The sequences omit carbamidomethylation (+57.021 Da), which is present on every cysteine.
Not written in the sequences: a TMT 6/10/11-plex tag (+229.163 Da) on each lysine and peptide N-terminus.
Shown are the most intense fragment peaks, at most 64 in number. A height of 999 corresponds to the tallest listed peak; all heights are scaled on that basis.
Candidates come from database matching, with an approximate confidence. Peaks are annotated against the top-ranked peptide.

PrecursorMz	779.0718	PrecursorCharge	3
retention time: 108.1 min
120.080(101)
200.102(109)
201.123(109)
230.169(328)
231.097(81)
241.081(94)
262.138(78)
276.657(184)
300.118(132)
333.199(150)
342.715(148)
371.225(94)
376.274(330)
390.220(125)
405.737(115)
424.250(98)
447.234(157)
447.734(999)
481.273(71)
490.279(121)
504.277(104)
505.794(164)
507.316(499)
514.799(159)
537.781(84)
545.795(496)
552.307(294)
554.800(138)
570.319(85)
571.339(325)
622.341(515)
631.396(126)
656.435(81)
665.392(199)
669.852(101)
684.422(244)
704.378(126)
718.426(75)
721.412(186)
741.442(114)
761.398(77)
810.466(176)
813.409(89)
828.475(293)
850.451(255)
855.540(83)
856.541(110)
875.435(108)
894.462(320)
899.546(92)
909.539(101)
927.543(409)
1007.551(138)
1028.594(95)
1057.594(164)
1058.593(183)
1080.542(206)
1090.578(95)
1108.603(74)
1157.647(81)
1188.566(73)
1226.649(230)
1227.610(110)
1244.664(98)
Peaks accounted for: 120.08 [imm(F)] | 230.17 [whole tag] | 231.10 [int TE] | 276.66 [b4^2] | 333.20 [b5^2] | 376.27 [y1] | 390.22 [b6^2] | 424.25 [b2] | 447.73 [b7^2] | 481.27 [b3] | 504.28 [b8^2] | 507.32 [y2] | 545.80 [b9-H2O^2] | 552.31 [b4] | 554.80 [b9^2] | 622.34 [y3] | 665.39 [b5] | 669.85 [b11-H2O^2] | 704.38 [y4-NH3] | 721.41 [y4] | 850.45 [y5] | 894.46 [b7] | 1007.55 [b8] | 1080.54 [y7] | 1090.58 [b9-H2O] | 1227.61 [y8]
Best match: GHGAINDLTFTEEVDMK - confident
Modified residues: only the fixed ones
Elemental formula: C96[13C]8H165N23[15N]2O33S
Calculated monoisotopic mass: 2334.1931 Da
Error: +0.2 ppm
Bonds covered: 14 of 16
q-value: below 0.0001
Protein match: Inter-alpha-trypsin inhibitor heavy chain H3 (ITIH3, A0ABI8ADJ3)
Residues: 514-530
Organism: Felis catus
Observed mass: 2334.194 Da

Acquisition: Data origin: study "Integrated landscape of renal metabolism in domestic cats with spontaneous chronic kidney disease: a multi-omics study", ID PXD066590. Species of origin: Felis catus. Conditions of this sample: material: kidney cortex. For digestion, trypsin was used. Measured on Orbitrap Fusion Lumos.